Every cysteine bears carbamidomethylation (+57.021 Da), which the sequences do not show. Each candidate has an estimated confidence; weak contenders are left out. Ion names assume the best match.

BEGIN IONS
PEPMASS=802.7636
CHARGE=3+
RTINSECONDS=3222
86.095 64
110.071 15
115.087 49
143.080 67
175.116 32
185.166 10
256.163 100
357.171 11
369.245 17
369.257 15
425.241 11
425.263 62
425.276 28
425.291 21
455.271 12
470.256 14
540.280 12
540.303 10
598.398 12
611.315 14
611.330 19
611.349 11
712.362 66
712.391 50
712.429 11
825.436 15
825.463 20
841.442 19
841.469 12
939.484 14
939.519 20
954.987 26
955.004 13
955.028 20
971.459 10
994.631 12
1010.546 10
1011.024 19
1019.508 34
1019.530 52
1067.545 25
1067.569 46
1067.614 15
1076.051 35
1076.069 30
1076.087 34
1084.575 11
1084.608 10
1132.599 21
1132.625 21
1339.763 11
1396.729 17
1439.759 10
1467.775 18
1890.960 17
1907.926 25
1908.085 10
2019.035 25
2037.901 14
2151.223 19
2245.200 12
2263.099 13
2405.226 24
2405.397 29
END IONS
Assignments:
b2 256.163
b1 143.080
y6 712.362
imm L/I 86.095
y3 425.263
y18^2 1019.530
a1 115.087
y10 1067.569
y1 175.116
y19^2 1076.069
y19-17^2 1067.545
y20^2 1132.599
y7 825.463
y15^2 841.442
y5 611.330
y18-17^2 1011.024
b13 1467.775
b3 369.245
y17-18 1890.960
b12 1396.729
imm H 110.071
y8 939.484
y8^2 470.256
y17^2 955.004
y4 540.280
y9 1010.546
Assignment: [+43.0058]-VLLENLLRTEDGANITADHIR
Probability correct: 85%
Chemical formula: C102H172N32O35; Theoretical neutral mass: 2405.2663 Da; Precursor error: +1.1 ppm; Intensity explained: 55%; Observed mass: 2405.269 Da; Order not shown by the fragments: N5-L6, L7-D11, H19-I20

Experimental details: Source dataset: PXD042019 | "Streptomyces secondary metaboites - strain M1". Sample from Streptomyces globisporus. A Streptomyces globisporus isolate (strain M1) from the rhizosphere of a traditional medicinal plant was characterised as a source of antimicrobial secondary metabolites. Its intracellular proteome from mycelium of a three-day broth culture was profiled by a single label-free shotgun proteomics run. Conditions of this sample: strain: M1 (rhizosphere isolate); material: mycelium (intracellular proteins); time: 3 days; extract: tryptic/Lys-C peptides of TCA-precipitated protein. Proteolysis was carried out with trypsin. For these measurements the instrument was TripleTOF 5600.